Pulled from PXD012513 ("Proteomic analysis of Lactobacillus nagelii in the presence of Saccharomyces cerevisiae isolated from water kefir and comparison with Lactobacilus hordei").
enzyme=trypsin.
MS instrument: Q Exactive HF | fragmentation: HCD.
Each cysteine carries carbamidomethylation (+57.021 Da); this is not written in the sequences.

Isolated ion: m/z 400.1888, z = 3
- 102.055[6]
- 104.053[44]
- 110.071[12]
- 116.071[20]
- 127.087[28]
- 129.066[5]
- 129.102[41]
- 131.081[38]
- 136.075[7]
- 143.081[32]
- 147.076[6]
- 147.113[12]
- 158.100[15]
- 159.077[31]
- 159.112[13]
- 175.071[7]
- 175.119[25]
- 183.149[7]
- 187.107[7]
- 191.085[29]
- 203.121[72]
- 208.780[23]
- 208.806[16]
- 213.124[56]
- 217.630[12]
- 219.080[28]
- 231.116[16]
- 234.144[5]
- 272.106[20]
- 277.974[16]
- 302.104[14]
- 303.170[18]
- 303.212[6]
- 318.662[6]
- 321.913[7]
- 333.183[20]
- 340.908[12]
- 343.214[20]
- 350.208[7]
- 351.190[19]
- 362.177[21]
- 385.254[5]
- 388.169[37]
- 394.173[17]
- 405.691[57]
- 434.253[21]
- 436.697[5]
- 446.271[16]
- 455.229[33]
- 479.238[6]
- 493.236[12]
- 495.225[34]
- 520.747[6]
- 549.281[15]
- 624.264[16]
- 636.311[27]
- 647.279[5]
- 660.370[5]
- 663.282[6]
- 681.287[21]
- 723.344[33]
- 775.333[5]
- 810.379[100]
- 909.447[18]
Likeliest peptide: ASMVSSSDMKR
Posterior probability: 0.99
Not ruled out: none close
Elemental formula: C46H83N15O18S2
Explained intensity: 39%
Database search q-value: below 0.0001
Neutral mass: 1197.545 Da
Order not fixed by the main ion series: A1-S2
Annotated peaks: 104.053 immonium M; 131.081 a2; 159.077 b2; 175.119 y1; 217.630 y3++; 272.106 b3-H2O; 303.212 y2; 318.662 y5++; 362.177 y6++; 405.691 y7++; 434.253 y3; 455.229 y8++; 520.747 y9++; 549.281 y4; 636.311 y5; 723.344 y6; 810.379 y7; 909.447 y8